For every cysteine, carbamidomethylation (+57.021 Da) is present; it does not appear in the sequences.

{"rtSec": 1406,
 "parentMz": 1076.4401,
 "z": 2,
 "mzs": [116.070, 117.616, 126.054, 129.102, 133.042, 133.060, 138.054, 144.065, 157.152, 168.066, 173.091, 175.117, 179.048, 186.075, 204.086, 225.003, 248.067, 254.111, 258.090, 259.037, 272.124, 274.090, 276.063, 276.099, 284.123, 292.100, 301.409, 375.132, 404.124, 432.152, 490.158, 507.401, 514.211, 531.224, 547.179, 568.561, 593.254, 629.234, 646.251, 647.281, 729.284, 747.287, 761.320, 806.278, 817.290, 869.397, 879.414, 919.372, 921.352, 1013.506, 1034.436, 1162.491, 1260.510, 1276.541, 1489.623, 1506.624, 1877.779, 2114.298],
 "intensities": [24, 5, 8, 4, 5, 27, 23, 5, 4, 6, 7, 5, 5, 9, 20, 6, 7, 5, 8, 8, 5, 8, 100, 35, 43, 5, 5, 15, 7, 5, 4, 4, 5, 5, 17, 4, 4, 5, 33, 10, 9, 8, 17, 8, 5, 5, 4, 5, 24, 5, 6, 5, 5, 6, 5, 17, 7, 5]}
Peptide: DCVGDVTENQICNKQDCP
How sure: high
Modifications: only the fixed ones
Calculated mass: 2150.8667 Da
Explained intensity: 55%
Backbone bonds with an ion: 14 of 17
From protein: Thrombospondin-1 (THBS1, P07996)
Position in protein: 530-547
Taxon: Homo sapiens
Measured neutral mass: 2150.866 Da
Identified fragments:
  116.070 y1
  133.042 immonium C(cam)
  248.067 a2
  258.090 y2-H2O
  272.124 VGD internal
  276.063 b2
  276.099 y2
  375.132 b3
  404.124 QDC internal
  432.152 b4
  547.179 b5
  646.251 b6
  647.281 y5
  729.284 b7-H2O
  747.287 b7
  761.320 y6
  921.352 y7
  1034.436 y8
  1162.491 y9
  1276.541 y10
  1506.624 y12

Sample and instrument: Taxonomy: Homo sapiens. Experimental condition: material: urine; clinical group: healthy; extract: protein fraction (ultrafiltration retentate, digested); fraction: fraction 3-5; method: LC-MS/MS, Q Exactive. Tandem mass spectra were obtained by HCD.